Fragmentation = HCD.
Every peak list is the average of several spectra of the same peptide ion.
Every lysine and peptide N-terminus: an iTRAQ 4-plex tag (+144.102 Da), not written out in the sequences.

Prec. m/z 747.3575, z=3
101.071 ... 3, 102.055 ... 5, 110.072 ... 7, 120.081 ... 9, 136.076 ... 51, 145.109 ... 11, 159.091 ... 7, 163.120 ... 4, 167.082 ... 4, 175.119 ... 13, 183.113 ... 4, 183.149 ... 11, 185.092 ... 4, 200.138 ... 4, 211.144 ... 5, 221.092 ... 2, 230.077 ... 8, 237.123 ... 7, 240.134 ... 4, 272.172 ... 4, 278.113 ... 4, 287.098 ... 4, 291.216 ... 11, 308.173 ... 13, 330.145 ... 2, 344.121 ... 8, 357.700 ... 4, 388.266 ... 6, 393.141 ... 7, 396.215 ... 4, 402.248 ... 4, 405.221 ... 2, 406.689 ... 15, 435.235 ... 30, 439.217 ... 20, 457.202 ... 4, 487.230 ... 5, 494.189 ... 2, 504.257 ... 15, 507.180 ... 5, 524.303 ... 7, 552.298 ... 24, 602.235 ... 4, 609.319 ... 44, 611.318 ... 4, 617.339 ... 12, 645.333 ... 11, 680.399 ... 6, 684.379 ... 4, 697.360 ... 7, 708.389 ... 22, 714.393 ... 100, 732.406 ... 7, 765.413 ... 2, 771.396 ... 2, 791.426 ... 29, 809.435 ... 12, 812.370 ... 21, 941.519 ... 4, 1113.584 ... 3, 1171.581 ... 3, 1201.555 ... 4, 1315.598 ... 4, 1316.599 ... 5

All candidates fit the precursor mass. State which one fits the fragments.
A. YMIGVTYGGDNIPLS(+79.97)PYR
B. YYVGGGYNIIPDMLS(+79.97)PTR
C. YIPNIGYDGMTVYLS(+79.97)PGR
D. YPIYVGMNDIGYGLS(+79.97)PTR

A (YMIGVTYGGDNIPLS(+79.97)PYR). Matched fragment ions of the b and y series: 11 for A, 2 for B, 2 for C and 3 for D.

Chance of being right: 99%
Peak labels:
m/z 175.12: y1 +R
m/z 435.24: y3 +PY
m/z 602.24: y4 +S(+79.97)
m/z 812.37: y6 +PL
m/z 406.69: y6²⁺
m/z 308.17: b1 +Y
m/z 439.22: b2 +M
m/z 552.30: b3 +I
m/z 609.32: b4 +G
m/z 708.39: b5 +V
m/z 809.44: b6 +T
m/z 504.26: y4-H3PO4
m/z 617.34: y5-H3PO4
m/z 714.39: y6-H3PO4
m/z 357.70: y6-H3PO4²⁺
m/z 941.52: y8-H3PO4
m/z 791.43: b6-H2O
m/z 524.30: a3
m/z 680.40: a5
m/z 183.15: int(IP-CO)
m/z 211.14: int(IP)
m/z 221.09: int(YG)
m/z 230.08: int(DN)
m/z 278.11: int(YGG)
m/z 287.10: int(GDN)
m/z 344.12: int(GGDN)
m/z 393.14: int(YGGD)
m/z 136.08: imm. Y
m/z 145.11: tag ion